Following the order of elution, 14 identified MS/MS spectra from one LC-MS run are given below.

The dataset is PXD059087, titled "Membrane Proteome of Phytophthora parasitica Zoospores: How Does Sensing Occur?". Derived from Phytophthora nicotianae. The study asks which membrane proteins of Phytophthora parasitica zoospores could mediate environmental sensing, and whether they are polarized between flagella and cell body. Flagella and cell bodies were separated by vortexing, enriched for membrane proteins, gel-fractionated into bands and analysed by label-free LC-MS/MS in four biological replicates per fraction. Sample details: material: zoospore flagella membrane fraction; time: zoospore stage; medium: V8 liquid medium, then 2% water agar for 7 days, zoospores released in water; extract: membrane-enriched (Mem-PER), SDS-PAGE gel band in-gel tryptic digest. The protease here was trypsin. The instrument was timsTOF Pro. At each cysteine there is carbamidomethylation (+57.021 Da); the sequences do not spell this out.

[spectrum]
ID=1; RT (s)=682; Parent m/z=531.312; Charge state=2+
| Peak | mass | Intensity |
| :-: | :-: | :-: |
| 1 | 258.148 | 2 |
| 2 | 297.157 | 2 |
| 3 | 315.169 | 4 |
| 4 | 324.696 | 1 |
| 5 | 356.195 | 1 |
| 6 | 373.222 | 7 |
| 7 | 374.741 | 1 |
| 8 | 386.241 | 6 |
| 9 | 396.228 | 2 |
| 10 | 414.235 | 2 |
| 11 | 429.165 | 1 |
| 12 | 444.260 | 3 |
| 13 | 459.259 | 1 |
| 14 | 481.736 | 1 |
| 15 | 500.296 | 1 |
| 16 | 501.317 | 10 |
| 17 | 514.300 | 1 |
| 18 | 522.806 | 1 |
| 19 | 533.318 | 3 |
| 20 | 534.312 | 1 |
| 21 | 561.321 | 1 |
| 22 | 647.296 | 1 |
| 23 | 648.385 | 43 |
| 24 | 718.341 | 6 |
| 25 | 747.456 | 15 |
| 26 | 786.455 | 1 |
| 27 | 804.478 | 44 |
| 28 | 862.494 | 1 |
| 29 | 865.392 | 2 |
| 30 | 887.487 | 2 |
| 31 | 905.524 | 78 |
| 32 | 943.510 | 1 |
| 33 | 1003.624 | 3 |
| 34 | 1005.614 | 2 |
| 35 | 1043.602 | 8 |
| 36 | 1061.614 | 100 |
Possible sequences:
* GVTGVFKPTR	99%
Theoretical neutral mass: 1060.6029 Da; Bonds covered: 8 of 9
Annotation: 258.15 -> b3, 297.16 -> b4-H2O, 315.17 -> b4, 324.70 -> y5²⁺, 356.20 -> y3-NH3, 373.22 -> y3, 386.24 -> a5, 396.23 -> b5-H2O, 414.24 -> b5, 444.26 -> b9²⁺, 501.32 -> y4, 648.39 -> y5, 747.46 -> y6, 786.46 -> b8, 804.48 -> y7, 905.52 -> y8, 1061.61 -> p

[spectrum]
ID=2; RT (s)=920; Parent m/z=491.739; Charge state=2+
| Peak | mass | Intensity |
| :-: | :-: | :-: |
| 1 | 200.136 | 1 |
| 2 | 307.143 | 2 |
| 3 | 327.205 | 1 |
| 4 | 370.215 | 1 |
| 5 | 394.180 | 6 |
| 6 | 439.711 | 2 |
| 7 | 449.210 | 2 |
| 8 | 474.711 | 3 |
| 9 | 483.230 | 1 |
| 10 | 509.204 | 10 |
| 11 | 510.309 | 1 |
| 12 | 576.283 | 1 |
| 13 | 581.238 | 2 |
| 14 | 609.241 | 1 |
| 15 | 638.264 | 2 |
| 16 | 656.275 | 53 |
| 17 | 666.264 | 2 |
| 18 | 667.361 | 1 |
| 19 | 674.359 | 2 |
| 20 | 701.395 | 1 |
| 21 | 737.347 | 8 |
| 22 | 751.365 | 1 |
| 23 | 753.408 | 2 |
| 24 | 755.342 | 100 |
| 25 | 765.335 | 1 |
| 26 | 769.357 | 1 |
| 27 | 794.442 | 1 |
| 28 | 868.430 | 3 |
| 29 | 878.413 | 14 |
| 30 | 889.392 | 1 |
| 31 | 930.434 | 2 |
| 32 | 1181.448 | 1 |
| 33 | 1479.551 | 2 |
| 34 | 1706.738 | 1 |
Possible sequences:
* NIVFDSCK	99%
Theoretical neutral mass: 981.4590 Da; Bonds covered: 6 of 7
Annotation: 200.14 -> a2, 307.14 -> y2, 327.21 -> b3, 394.18 -> y3, 483.23 -> p-NH3²⁺, 509.20 -> y4, 638.26 -> y5-H2O, 656.28 -> y5, 737.35 -> y6-H2O, 755.34 -> y6, 868.43 -> y7

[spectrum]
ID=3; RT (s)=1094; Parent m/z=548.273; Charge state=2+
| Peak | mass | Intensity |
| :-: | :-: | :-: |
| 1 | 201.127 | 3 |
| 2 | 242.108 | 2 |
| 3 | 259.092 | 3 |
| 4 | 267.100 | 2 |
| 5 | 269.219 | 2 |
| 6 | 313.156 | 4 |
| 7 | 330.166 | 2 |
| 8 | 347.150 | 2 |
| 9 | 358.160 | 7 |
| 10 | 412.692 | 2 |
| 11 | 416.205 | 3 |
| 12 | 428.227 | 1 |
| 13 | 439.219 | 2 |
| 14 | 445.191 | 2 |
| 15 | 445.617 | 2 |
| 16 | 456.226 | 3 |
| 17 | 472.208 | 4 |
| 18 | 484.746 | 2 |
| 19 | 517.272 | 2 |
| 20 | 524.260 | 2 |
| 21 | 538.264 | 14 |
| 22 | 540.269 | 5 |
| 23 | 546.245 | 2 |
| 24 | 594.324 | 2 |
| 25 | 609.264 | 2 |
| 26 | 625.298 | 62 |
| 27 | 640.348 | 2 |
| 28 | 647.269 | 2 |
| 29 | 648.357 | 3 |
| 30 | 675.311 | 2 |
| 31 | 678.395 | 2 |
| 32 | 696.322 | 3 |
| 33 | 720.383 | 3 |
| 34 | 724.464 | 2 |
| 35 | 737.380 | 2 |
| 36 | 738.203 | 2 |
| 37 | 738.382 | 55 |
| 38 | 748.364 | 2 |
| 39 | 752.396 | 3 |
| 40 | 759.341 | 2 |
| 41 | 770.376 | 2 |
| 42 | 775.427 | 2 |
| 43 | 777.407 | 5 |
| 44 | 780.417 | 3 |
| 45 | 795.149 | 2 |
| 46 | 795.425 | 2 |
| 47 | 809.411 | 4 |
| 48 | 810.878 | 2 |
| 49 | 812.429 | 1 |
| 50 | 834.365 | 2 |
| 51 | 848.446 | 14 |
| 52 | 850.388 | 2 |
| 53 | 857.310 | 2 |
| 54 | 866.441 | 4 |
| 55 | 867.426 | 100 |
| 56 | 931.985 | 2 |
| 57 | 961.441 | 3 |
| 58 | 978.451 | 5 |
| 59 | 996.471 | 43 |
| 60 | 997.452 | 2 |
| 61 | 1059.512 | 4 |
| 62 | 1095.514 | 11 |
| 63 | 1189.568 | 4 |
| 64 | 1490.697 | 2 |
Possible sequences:
* VEELSSEFR	99%
Theoretical neutral mass: 1094.5244 Da; Bonds covered: 5 of 8
Annotation: 201.13 -> a2, 259.09 -> internal-EE, 313.16 -> y5²⁺, 330.17 -> a3, 358.16 -> b3, 538.26 -> y4, 540.27 -> b5-H2O, 625.30 -> y5, 738.38 -> y6, 867.43 -> y7, 978.45 -> y8-H2O, 996.47 -> y8

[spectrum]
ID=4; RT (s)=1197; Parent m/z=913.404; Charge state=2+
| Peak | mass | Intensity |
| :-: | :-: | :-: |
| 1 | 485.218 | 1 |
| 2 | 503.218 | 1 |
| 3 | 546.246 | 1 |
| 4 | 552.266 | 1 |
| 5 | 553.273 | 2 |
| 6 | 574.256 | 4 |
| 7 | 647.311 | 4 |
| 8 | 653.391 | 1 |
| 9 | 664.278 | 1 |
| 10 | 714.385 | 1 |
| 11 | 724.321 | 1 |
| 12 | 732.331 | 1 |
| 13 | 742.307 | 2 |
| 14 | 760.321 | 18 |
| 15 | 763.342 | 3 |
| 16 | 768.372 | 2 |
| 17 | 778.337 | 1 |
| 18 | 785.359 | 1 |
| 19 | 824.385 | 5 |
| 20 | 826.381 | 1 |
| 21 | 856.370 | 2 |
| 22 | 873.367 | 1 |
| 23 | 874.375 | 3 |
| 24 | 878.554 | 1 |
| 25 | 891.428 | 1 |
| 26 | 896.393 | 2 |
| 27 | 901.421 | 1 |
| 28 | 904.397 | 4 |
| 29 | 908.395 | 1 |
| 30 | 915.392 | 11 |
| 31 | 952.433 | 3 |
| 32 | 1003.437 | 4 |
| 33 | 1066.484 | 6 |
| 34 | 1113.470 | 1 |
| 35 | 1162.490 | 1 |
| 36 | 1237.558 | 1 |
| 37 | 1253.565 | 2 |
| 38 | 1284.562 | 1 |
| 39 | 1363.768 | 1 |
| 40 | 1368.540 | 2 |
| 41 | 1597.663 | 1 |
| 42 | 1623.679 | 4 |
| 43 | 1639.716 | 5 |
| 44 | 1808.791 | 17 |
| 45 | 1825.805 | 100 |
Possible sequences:
* SVDGGSAWNQGNTFEEK	90%
Theoretical neutral mass: 1824.7915 Da; Bonds covered: 7 of 16
Annotation: 503.22 -> b6, 552.27 -> y4, 574.26 -> b7, 732.33 -> a8, 742.31 -> b8-H2O, 760.32 -> b8, 824.39 -> y7, 856.37 -> b9-H2O, 874.38 -> b9, 904.40 -> p-H2O²⁺, 952.43 -> y8, 1066.48 -> y9, 1639.72 -> y15, 1825.81 -> p

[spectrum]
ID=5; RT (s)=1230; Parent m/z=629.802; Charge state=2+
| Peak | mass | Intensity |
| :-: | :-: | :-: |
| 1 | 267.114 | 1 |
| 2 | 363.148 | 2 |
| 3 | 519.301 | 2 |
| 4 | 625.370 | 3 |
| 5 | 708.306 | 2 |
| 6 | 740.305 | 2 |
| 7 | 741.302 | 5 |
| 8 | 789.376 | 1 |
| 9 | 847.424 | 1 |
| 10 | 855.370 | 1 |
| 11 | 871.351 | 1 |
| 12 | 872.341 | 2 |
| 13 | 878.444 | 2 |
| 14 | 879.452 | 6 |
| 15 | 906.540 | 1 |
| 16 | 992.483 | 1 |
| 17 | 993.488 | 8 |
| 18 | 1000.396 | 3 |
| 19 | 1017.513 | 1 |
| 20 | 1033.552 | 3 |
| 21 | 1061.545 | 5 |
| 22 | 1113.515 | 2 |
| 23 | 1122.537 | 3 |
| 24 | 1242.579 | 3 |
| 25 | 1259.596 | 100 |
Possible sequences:
* HENPFDMQIK	90%
Theoretical neutral mass: 1257.5812 Da; Bonds covered: 4 of 9; Protein's organism: Phytophthora nicotianae
Annotation: 267.11 -> b2, 363.15 -> b3-H2O, 519.30 -> y4, 740.31 -> b6, 871.35 -> b7, 878.44 -> y7, 992.48 -> y8

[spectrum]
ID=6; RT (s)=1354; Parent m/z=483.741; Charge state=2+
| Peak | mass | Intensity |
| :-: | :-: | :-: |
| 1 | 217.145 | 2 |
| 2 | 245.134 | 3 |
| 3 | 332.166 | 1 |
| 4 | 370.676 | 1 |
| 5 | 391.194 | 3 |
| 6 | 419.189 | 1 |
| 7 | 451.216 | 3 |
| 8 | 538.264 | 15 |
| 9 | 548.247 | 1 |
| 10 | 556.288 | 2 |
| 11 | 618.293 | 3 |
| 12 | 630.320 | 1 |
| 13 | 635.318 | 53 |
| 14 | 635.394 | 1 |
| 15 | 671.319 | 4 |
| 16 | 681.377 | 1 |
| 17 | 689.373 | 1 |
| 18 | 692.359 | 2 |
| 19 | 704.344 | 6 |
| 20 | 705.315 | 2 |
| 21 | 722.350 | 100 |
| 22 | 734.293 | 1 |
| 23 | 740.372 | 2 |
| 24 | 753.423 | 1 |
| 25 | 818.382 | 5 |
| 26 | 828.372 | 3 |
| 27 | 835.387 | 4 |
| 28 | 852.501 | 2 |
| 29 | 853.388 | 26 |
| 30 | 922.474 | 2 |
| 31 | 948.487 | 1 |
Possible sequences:
* LMSPFTDR	99%
Theoretical neutral mass: 965.4641 Da; Bonds covered: 5 of 7
Annotation: 245.13 -> b2, 332.17 -> b3, 391.19 -> y3, 538.26 -> y4, 618.29 -> y5-NH3, 635.32 -> y5, 704.34 -> y6-H2O, 705.32 -> y6-NH3, 722.35 -> y6, 835.39 -> y7-H2O, 853.39 -> y7

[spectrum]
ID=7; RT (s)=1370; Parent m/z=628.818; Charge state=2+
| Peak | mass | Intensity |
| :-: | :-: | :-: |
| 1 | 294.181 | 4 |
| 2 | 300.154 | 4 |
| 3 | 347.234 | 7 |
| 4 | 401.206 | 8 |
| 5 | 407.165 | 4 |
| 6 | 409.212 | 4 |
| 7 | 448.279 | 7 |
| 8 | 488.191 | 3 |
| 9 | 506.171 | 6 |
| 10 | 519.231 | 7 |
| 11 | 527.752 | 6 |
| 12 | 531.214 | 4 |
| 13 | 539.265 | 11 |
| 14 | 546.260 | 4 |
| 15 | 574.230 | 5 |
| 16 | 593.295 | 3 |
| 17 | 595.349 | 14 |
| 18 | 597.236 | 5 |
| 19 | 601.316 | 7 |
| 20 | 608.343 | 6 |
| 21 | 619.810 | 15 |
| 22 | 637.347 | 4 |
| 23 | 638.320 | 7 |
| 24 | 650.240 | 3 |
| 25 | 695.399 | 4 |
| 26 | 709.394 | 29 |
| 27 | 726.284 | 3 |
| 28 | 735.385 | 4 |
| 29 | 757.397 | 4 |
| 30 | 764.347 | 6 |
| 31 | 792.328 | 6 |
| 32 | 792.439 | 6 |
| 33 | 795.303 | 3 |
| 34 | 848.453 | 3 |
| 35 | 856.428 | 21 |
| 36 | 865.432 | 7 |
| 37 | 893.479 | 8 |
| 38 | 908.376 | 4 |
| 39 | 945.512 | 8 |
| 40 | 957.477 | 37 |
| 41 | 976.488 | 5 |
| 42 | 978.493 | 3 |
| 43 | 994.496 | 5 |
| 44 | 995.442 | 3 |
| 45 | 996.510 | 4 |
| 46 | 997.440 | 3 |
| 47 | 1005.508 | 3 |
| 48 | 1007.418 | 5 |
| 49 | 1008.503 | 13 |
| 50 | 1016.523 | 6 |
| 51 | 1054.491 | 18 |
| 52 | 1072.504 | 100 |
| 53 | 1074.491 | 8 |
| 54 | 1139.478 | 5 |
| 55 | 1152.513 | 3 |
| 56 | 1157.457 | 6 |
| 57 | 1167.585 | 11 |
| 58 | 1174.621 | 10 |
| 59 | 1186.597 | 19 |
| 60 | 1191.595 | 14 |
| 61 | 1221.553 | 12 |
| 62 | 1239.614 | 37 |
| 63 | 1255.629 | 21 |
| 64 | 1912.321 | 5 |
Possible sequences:
* ALDTM[Oxidation]NFTSIK	99%
Theoretical neutral mass: 1255.6118 Da; Bonds covered: 9 of 10; Protein's organism: Phytophthora nicotianae
Annotation: 300.15 -> b3, 347.23 -> y3, 401.21 -> b4, 448.28 -> y4, 527.75 -> y9-H2O²⁺, 593.30 -> y10²⁺, 595.35 -> y5, 619.81 -> p-H2O²⁺, 709.39 -> y6, 792.33 -> b7-NH3, 856.43 -> y7, 893.48 -> y8-CH4SO, 957.48 -> y8, 997.44 -> b9, 1008.50 -> y9-CH4SO, 1054.49 -> y9-H2O, 1072.50 -> y9, 1167.59 -> y10-H2O

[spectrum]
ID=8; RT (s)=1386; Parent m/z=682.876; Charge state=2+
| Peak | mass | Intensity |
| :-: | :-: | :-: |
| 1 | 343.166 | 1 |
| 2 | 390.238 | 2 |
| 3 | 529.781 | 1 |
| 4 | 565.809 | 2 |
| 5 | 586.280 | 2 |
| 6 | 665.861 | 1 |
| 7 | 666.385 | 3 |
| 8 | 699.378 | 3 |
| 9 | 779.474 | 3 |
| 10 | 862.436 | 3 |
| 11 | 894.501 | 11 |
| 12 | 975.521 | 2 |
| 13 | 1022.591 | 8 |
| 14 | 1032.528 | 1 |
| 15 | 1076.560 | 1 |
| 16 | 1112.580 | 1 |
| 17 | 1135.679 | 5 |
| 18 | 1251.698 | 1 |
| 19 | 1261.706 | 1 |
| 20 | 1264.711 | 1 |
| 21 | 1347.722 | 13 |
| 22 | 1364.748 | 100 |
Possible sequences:
* NDLKDLYITAAK	99%
Theoretical neutral mass: 1363.7347 Da; Bonds covered: 8 of 11; Protein's organism: Phytophthora nicotianae
Annotation: 343.17 -> b3, 390.24 -> y4, 529.78 -> b9-H2O²⁺, 586.28 -> b5, 666.39 -> y6, 699.38 -> b6, 779.47 -> y7, 862.44 -> b7, 894.50 -> y8, 975.52 -> b8, 1022.59 -> y9, 1076.56 -> b9, 1135.68 -> y10, 1364.75 -> p

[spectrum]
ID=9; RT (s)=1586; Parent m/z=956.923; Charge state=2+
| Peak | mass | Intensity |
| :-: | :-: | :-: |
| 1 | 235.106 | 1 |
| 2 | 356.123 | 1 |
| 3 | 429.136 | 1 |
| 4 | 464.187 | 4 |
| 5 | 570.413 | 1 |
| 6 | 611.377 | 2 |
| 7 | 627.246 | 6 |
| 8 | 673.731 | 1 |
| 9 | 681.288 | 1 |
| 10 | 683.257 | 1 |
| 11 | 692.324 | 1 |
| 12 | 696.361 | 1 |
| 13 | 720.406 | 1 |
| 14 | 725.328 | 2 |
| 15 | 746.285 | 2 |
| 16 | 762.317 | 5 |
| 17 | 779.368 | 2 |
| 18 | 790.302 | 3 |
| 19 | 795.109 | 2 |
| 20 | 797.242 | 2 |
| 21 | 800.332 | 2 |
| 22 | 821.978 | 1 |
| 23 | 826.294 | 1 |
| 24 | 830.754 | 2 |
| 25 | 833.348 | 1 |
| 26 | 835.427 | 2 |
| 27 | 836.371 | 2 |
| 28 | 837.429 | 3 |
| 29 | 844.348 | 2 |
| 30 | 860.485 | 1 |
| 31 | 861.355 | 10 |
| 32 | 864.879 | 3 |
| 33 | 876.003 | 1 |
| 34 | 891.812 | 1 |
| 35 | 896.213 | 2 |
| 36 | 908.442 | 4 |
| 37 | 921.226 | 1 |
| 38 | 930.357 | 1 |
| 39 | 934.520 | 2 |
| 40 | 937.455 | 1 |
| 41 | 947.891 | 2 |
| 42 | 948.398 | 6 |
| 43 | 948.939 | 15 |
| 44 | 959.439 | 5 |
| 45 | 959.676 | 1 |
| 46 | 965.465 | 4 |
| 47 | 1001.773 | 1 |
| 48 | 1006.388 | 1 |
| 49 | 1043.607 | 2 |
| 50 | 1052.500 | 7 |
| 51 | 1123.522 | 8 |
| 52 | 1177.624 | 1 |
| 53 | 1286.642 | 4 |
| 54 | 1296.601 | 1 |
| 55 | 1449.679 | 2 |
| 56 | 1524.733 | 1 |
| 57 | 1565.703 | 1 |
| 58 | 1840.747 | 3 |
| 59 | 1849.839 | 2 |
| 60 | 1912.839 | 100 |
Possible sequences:
* NAYDYYASGADDM[Oxidation]VTLK	90%
Theoretical neutral mass: 1911.8197 Da; Bonds covered: 6 of 16
Annotation: 627.25 -> b5, 725.33 -> y13²⁺, 762.32 -> a6, 790.30 -> b6, 833.35 -> a7, 861.36 -> b7, 908.44 -> y8, 930.36 -> b8-H2O, 948.40 -> p-NH3²⁺, 965.47 -> y9, 1052.50 -> y10, 1123.52 -> y11, 1449.68 -> y13, 1912.84 -> p

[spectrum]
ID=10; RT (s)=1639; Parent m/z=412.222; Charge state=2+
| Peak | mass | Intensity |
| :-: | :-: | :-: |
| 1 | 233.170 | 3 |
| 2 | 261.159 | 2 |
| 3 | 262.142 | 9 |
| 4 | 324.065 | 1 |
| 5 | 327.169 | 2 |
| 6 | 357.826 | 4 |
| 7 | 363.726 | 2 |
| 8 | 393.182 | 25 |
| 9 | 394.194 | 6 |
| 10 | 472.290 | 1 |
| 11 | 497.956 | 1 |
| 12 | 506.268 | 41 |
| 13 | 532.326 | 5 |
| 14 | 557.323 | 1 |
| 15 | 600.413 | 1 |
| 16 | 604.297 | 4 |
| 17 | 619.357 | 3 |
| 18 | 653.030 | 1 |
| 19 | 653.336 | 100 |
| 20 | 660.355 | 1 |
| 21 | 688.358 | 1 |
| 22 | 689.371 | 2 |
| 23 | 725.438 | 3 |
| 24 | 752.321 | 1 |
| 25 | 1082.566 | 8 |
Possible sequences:
* GLFIMDK	99%
Theoretical neutral mass: 822.4310 Da; Bonds covered: 4 of 6
Annotation: 261.16 -> internal-LF, 262.14 -> y2, 327.17 -> y5²⁺, 393.18 -> y3, 506.27 -> y4, 653.34 -> y5

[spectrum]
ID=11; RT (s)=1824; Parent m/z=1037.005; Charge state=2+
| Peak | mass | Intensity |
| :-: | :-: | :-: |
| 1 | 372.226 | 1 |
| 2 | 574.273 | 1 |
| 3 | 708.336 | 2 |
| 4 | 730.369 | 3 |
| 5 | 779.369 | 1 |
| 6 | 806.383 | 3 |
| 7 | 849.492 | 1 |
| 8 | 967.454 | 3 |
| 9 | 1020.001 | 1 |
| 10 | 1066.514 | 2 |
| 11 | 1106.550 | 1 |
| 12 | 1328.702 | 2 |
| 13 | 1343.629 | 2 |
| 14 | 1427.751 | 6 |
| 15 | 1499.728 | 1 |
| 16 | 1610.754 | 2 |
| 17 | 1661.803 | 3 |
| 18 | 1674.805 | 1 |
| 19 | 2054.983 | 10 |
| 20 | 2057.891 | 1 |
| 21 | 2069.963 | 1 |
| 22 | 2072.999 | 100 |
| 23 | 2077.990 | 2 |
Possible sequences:
* ATGAVSSGVNYVTSAFQGDNK	90%
Theoretical neutral mass: 2071.9811 Da; Bonds covered: 6 of 20
Annotation: 574.27 -> b7, 708.34 -> y6, 730.37 -> b9, 779.37 -> y7, 967.45 -> y9, 1066.51 -> y10, 1106.55 -> b12, 1343.63 -> y12, 1499.73 -> y14, 2073.00 -> p

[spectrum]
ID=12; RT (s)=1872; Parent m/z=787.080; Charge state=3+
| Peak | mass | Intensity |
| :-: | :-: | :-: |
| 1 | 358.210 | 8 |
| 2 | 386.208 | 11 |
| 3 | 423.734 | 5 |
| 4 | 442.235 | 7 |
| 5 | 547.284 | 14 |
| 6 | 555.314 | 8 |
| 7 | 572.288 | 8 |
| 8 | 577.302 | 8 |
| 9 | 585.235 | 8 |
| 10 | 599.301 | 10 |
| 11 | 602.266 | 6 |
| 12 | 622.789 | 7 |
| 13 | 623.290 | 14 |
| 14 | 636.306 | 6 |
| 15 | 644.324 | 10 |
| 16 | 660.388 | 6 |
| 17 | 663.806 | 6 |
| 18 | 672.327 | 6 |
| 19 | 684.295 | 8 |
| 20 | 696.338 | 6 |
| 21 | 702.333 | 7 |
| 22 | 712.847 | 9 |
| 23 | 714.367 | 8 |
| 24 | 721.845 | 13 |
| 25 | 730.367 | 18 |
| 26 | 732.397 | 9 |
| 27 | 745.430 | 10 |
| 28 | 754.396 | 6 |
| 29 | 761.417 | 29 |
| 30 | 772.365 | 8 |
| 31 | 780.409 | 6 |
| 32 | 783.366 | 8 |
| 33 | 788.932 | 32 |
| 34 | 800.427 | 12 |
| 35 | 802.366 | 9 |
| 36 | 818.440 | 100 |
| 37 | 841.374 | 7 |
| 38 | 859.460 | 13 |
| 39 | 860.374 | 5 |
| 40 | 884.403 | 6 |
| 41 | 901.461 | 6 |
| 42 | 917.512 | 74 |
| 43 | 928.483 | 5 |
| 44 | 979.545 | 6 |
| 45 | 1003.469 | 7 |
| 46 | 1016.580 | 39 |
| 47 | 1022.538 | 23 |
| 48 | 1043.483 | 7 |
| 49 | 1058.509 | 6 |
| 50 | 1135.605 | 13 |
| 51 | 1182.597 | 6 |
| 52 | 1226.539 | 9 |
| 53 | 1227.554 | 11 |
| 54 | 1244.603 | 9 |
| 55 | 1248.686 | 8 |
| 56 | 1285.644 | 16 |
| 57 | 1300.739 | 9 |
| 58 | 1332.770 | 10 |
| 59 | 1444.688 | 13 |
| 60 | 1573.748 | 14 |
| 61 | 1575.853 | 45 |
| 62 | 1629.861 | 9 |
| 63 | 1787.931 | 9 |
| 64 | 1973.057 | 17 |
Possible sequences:
* ATNVWASGNTGQGVVVGTIDTGVR	90%
Theoretical neutral mass: 2358.1928 Da; Bonds covered: 9 of 23
Annotation: 358.21 -> a4, 386.21 -> b4, 547.28 -> y5, 572.29 -> b5, 730.37 -> b7, 761.42 -> y7, 800.43 -> y8-H2O, 818.44 -> y8, 884.40 -> b9-NH3, 917.51 -> y9, 1016.58 -> y10, 1135.61 -> y23-H2O²⁺, 1227.55 -> b13-NH3, 1300.74 -> y13, 1629.86 -> y17, 1787.93 -> y19

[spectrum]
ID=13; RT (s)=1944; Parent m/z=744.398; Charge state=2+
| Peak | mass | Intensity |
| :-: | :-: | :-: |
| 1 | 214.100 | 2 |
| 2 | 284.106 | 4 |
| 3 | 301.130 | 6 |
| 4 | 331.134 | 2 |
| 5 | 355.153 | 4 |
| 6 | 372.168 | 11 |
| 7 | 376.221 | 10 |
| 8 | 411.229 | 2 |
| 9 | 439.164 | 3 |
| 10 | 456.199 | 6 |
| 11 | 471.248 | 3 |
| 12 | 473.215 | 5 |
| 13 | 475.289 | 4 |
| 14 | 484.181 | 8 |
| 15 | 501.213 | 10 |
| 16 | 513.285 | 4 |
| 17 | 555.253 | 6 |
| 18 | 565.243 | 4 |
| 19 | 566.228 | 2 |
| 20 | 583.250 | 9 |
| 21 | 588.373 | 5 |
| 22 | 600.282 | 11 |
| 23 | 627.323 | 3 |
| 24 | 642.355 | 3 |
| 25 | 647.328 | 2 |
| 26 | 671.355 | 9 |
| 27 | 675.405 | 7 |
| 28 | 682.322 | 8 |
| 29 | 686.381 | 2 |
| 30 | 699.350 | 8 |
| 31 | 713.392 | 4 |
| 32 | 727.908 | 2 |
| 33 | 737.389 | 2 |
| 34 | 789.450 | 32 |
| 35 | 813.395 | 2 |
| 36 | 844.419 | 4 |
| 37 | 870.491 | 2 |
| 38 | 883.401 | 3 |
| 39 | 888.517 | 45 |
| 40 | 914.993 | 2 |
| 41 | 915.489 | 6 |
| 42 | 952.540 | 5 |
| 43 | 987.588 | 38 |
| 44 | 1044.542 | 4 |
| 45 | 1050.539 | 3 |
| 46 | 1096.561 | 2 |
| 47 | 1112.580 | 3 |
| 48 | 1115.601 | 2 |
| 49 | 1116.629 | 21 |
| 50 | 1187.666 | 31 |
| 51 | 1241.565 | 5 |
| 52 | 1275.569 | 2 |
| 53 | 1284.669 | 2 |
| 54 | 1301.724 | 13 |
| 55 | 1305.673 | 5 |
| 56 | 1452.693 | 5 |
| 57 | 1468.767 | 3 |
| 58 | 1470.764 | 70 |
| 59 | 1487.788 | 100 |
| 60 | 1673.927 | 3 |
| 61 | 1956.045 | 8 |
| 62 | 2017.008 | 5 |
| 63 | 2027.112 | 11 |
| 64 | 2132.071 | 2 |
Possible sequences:
* WNAEVVNSLVSAAK	99%
Theoretical neutral mass: 1486.7780 Da; Bonds covered: 10 of 13
Annotation: 284.11 -> b2-NH3, 301.13 -> b2, 372.17 -> b3, 376.22 -> y4, 473.22 -> a4, 475.29 -> y5, 484.18 -> b4-NH3, 501.21 -> b4, 583.25 -> b5-NH3, 588.37 -> y6, 600.28 -> b5, 642.36 -> y13-H2O²⁺, 671.36 -> a6, 675.41 -> y7, 682.32 -> b6-NH3, 699.35 -> b6, 789.45 -> y8, 813.40 -> b7, 883.40 -> b8-NH3, 888.52 -> y9, 987.59 -> y10, 1112.58 -> b10, 1116.63 -> y11, 1187.67 -> y12, 1284.67 -> y13-NH3, 1301.72 -> y13, 1487.79 -> p

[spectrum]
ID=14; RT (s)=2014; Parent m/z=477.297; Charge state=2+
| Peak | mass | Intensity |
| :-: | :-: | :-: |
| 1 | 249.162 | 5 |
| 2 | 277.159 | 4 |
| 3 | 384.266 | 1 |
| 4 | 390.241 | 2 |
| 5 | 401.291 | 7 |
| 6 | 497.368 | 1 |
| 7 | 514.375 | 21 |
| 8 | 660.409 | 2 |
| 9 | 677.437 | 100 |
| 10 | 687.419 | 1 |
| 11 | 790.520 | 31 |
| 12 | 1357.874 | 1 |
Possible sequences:
* YLYLLLR	99%
Theoretical neutral mass: 952.5746 Da; Bonds covered: 4 of 6; Protein's organism: Phytophthora nicotianae
Annotation: 249.16 -> a2, 277.16 -> b2, 384.27 -> y3-NH3, 390.24 -> internal-LYL, 401.29 -> y3, 514.38 -> y4, 660.41 -> y5-NH3, 677.44 -> y5, 790.52 -> y6